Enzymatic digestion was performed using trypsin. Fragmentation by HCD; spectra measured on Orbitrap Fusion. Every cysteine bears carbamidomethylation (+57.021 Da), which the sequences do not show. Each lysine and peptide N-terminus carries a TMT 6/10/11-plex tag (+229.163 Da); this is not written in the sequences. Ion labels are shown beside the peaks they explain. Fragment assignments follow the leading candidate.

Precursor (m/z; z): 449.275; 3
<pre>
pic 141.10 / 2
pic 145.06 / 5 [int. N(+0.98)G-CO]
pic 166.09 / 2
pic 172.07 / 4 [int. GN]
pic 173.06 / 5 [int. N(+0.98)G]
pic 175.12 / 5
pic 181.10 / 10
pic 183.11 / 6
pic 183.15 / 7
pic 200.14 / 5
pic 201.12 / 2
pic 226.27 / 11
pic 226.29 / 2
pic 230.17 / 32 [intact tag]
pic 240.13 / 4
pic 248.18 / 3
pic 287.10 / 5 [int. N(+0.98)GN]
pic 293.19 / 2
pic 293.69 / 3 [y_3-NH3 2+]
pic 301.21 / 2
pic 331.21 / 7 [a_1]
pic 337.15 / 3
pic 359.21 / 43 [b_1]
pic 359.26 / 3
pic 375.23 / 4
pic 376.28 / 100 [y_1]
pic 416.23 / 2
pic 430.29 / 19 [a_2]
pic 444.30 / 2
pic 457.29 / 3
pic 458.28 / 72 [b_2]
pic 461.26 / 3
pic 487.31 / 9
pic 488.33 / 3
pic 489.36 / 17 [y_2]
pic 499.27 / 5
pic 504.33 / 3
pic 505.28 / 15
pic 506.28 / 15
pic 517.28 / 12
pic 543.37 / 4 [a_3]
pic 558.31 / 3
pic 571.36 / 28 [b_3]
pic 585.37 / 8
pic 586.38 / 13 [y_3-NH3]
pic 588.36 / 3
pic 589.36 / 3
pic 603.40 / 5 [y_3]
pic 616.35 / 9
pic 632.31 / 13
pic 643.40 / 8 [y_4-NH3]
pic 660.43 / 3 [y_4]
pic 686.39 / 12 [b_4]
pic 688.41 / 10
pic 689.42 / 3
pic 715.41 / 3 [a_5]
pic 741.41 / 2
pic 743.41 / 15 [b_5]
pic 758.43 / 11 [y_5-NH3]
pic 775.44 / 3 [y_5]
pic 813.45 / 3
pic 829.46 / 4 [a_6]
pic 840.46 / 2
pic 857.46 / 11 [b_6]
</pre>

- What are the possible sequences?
  - EVIN(+0.98)GNIK, secure